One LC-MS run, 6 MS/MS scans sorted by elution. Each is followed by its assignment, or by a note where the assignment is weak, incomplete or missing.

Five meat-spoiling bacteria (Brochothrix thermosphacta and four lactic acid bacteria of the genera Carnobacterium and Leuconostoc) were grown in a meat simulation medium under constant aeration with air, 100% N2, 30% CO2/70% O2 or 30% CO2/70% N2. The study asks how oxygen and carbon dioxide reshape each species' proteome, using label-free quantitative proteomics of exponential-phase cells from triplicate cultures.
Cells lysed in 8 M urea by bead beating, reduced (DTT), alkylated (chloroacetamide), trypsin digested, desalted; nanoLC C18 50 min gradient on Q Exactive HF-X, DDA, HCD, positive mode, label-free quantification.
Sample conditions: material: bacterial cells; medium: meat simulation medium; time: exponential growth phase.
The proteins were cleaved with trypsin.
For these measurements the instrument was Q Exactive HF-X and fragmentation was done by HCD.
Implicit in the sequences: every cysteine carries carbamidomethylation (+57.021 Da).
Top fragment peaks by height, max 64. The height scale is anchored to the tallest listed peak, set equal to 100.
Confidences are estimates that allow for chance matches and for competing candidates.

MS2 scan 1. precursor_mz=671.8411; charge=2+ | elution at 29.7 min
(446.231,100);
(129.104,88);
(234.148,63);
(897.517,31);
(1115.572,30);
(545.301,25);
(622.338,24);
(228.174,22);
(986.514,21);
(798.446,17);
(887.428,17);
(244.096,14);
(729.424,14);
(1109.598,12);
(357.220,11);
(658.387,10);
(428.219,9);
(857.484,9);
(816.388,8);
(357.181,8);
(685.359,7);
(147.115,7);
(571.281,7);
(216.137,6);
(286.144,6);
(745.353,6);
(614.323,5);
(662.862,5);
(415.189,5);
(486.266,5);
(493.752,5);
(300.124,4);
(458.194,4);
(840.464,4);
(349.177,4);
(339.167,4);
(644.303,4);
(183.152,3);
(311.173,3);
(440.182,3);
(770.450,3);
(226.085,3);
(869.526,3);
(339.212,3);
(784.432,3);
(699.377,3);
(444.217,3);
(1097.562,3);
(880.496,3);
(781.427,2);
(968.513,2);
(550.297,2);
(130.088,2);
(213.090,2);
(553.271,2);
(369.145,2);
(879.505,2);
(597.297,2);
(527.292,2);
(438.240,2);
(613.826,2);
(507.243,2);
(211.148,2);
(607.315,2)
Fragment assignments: 887.428 -> y8 | 244.096 -> b2 | 816.388 -> y7 | 357.181 -> b3 | 745.353 -> y6 | 493.752 -> y9 2+ | 644.303 -> y5 | 226.085 -> b2-H2O | 699.377 -> b7 | 444.217 -> y8 2+ | 550.297 -> y10 2+ | 527.292 -> b5 | 438.240 -> b4-H2O | 507.243 -> y4 | 607.315 -> y11 2+
Peptide: ENIVAATHCATR (0.90)
Formula: C54H91N19O19S
Theoretical neutral mass: 1341.6459 Da
Mass error: +16.2 ppm
Bonds covered: 8 of 11
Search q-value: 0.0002
Order taken from the database: C9-R12
Probably co-isolated: VKEEQAIVPDSK, 2+, precursor 671.87. Ions: 147.115 -> y1 | 228.174 -> b2 | 234.148 -> y2 | 349.177 -> y3 | 357.220 -> b3 | 446.231 -> y4 | 486.266 -> b4 | 545.301 -> y5 | 614.323 -> b5 | 658.387 -> y6 | 685.359 -> b6 | 729.424 -> y7 | 798.446 -> b7 | 857.484 -> y8 | 897.517 -> b8 | 1109.598 -> b10 | 1115.572 -> y10

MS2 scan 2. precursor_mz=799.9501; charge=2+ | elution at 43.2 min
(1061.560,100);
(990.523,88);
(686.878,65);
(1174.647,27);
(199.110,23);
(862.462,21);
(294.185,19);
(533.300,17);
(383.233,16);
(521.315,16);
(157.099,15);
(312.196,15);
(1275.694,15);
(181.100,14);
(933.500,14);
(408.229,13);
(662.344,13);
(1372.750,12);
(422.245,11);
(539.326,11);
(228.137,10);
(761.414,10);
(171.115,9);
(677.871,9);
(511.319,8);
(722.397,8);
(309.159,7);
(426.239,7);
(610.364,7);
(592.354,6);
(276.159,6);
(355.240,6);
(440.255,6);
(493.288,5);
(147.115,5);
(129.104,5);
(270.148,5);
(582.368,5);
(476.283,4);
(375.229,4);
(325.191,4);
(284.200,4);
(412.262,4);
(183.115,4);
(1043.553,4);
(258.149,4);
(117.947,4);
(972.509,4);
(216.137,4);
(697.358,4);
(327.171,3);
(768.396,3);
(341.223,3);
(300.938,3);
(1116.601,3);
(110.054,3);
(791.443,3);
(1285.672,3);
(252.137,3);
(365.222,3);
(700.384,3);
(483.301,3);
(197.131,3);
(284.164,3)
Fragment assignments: 933.500 -> b9-H2O | 147.115 -> y1 | 183.115 -> b2-NH3 | 1116.601 -> y10 | 1285.672 -> y12-NH3 | 700.384 -> y13 2+ | 483.301 -> b5
Peptide: KAPVSPWGQPALGYK (0.60)

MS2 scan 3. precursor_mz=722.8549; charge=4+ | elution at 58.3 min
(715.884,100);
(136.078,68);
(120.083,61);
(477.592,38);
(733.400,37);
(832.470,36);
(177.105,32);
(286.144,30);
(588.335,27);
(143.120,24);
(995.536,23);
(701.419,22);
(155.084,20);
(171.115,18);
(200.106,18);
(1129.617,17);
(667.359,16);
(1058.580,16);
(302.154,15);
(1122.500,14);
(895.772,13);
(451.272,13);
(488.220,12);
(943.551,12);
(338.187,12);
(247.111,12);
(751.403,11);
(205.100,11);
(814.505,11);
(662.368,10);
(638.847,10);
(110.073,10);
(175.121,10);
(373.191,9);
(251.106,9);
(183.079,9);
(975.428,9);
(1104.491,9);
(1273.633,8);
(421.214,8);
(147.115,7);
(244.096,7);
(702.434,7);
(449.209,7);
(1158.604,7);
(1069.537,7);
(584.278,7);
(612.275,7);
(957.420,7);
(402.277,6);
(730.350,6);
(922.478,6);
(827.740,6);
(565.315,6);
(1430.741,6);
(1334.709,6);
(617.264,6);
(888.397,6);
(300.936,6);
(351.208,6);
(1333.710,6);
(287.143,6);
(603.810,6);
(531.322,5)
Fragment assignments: 715.884 -> y12 2+ | 136.078 -> imm. Y | 120.083 -> imm. F | 477.592 -> y12 3+ | 177.105 -> int. GF-CO | 588.335 -> y4 | 701.419 -> y5 | 155.084 -> int. PG | 200.106 -> b2 | 1129.617 -> y9 | 667.359 -> y11 2+ | 1058.580 -> y8 | 302.154 -> int. PGF | 1122.500 -> b10 | 451.272 -> y3 | 488.220 -> b9 2+ | 943.551 -> y7 | 338.187 -> y2 | 751.403 -> y13 2+ | 205.100 -> int. GF | 814.505 -> y6 | 638.847 -> y10 2+ | 110.073 -> imm. H | 175.121 -> y1 | 373.191 -> int. APGF | 183.079 -> b2-NH3 | 975.428 -> b9 | 1104.491 -> b10-H2O | 957.420 -> b9-H2O | 565.315 -> y9 2+ | 1334.709 -> y11 13C | 617.264 -> int. PGFADE | 888.397 -> b8 | 1333.710 -> y11 | 287.143 -> b3
Peptide: AQSFSHETSFYTAPGFADEIIHLYR as its M+1 isotope (0.90)
Formula: C133H187N33O40
Theoretical neutral mass: 2886.3613 Da
Bonds covered: 18 of 24
Order taken from the database: A1-Q2, F4-T8, Y11-T12
Probably co-isolated: GLDYYVAMEAALK, 2+, precursor 722.37. Ions: 147.115 -> y1 | 171.115 -> b2 | 286.144 -> b3 | 402.277 -> y4 | 449.209 -> b4 | 531.322 -> y5 | 612.275 -> b5 | 662.368 -> y6 | 733.400 -> y7 | 832.470 -> y8 | 995.536 -> y9 | 1158.604 -> y10 | 1273.633 -> y11

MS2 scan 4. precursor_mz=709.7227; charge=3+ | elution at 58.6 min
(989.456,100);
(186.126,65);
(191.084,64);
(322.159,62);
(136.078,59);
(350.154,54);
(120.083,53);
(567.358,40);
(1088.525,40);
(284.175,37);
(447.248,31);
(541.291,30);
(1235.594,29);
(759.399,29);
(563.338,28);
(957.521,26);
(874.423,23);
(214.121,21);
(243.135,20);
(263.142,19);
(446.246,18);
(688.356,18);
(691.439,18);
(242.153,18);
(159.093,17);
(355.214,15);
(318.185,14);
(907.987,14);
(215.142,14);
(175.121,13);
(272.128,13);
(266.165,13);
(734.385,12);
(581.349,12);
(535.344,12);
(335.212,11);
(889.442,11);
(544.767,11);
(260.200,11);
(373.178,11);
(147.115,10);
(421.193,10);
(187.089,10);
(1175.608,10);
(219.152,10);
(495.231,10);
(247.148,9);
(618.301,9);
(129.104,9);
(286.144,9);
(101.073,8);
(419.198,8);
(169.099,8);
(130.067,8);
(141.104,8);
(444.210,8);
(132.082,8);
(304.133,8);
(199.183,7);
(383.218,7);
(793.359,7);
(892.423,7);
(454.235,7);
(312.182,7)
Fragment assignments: 186.126 -> a2 | 136.078 -> imm. Y | 957.521 -> y16 2+ | 214.121 -> b2 | 907.987 -> y15 2+ | 260.200 -> y2 | 147.115 -> y1 | 129.104 -> y1-H2O
Peptide: NVVDYLELSDKYSLVELK (0.60)

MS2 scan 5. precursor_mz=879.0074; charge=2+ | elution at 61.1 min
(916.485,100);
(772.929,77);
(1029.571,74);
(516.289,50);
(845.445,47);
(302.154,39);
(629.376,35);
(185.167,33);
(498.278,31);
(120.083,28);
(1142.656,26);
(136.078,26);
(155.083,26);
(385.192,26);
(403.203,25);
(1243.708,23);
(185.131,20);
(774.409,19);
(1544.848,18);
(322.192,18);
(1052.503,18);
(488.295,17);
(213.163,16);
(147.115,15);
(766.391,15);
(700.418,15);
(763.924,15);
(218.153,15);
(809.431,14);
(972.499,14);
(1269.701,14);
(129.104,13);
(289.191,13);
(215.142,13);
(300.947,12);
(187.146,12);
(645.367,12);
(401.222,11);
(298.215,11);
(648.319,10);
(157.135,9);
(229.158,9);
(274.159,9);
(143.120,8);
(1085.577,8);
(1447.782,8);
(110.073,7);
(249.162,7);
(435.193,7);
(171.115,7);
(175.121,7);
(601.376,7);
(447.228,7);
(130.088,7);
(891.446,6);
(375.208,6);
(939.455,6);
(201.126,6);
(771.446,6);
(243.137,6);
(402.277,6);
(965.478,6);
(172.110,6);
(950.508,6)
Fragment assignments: 916.485 -> y9 | 772.929 -> y15 2+ | 1029.571 -> y10 | 516.289 -> int. PGFTL | 845.445 -> y8 | 302.154 -> int. PGF | 629.376 -> int. PGFTLI | 185.167 -> a2 | 120.083 -> imm. F | 1142.656 -> y11 | 155.083 -> int. PG | 403.203 -> int. PGFT | 1243.708 -> y12 | 185.131 -> int. IA | 774.409 -> y7 | 1544.848 -> y15 | 213.163 -> b2 | 147.115 -> y1 | 763.924 -> y15-H2O 2+ | 218.153 -> y2 | 129.104 -> y1-H2O | 289.191 -> y3 | 215.142 -> int. TL | 187.146 -> int. TL-CO | 645.367 -> y6 | 298.215 -> int. LIA | 157.135 -> int. IA-CO | 130.088 -> y1-NH3 | 201.126 -> y2-NH3 | 243.137 -> int. EL | 402.277 -> y4
Peptide: VIPGFTLIAAENELAAK (0.99)
Formula: C81H133N19O24
Theoretical neutral mass: 1755.9771 Da
Mass error: +13.2 ppm
Bonds covered: 12 of 16
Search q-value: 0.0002
Order taken from the database: V1-I2, P3-F5, N12-E13

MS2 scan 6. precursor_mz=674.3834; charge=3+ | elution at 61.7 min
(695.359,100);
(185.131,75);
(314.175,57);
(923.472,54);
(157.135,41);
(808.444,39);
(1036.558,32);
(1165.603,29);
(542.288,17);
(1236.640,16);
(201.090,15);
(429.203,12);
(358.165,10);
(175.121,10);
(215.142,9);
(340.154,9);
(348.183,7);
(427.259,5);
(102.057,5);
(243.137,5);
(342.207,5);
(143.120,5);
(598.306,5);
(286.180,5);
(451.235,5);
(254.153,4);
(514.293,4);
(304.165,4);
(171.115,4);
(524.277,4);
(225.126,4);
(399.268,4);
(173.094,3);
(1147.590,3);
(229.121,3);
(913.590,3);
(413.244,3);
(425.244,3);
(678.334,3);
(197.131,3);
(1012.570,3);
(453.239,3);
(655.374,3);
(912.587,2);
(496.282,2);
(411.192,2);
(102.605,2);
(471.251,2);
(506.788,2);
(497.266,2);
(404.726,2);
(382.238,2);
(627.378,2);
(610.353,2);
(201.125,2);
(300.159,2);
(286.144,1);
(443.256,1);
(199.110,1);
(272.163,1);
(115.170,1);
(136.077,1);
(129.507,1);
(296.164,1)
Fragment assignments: 175.121 -> y1 | 102.057 -> imm. E | 143.120 -> a2 | 171.115 -> b2 | 1012.570 -> y8 | 506.788 -> y8 2+ | 300.159 -> b3 | 272.163 -> a3 | 136.077 -> imm. Y
Peptide: GLEPTIAVDLPDYVHLLR (0.60)
Probably co-isolated: IAELDLPFFER, 2+, precursor 675.37. Ions: 185.131 -> b2 | 304.165 -> y2 | 314.175 -> b3 | 427.259 -> b4 | 451.235 -> y3 | 542.288 -> b5 | 598.306 -> y4 | 655.374 -> b6 | 695.359 -> y5 | 808.444 -> y6 | 923.472 -> y7 | 1036.558 -> y8 | 1165.603 -> y9 | 1236.640 -> y10